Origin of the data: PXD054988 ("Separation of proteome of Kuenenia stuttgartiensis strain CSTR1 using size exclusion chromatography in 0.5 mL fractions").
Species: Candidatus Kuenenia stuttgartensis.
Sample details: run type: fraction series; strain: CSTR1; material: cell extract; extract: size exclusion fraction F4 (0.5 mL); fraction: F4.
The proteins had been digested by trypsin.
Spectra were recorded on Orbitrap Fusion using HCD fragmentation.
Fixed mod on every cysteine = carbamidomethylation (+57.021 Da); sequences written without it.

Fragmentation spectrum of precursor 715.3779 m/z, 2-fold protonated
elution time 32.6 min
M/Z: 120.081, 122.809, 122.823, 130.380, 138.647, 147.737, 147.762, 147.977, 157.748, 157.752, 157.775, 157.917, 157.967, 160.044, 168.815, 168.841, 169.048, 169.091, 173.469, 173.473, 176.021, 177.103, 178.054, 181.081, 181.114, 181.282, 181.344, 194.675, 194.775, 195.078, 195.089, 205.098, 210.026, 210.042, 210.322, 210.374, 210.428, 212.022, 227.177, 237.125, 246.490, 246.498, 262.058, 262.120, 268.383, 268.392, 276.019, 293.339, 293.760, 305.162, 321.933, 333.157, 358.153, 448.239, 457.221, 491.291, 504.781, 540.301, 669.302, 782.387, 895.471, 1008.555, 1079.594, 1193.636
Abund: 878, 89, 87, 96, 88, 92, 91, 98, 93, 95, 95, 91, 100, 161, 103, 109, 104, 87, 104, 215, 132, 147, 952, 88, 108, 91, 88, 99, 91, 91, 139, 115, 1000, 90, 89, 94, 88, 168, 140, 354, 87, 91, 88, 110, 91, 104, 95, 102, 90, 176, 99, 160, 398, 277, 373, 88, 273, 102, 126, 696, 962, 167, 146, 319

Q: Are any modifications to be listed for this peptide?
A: No reportable modification.

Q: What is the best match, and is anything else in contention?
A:
- GHYVPDIILAGGFA: 99%

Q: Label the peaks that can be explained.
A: y2 237.125; b2 195.089; b3 358.153; b4 457.221; b6 669.302; b7 782.387; b8 895.471; b8++ 448.239; b9 1008.555; b9++ 504.781; b10 1079.594; b10++ 540.301; b12 1193.636; y4-H2O 333.157; int. GF-CO 177.103; int. GF 205.098; int. II 227.177; int. GGF 262.120; immonium F 120.081

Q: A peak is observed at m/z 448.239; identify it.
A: The peak at m/z 448.239 belongs to b8++, i.e. the first 8 residues (GHYVPDII), charge 2+.

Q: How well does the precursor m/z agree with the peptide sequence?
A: Since the calculated m/z is 715.3774, the error works out to +0.8 ppm.

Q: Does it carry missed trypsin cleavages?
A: There are none.

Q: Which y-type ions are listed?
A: y2.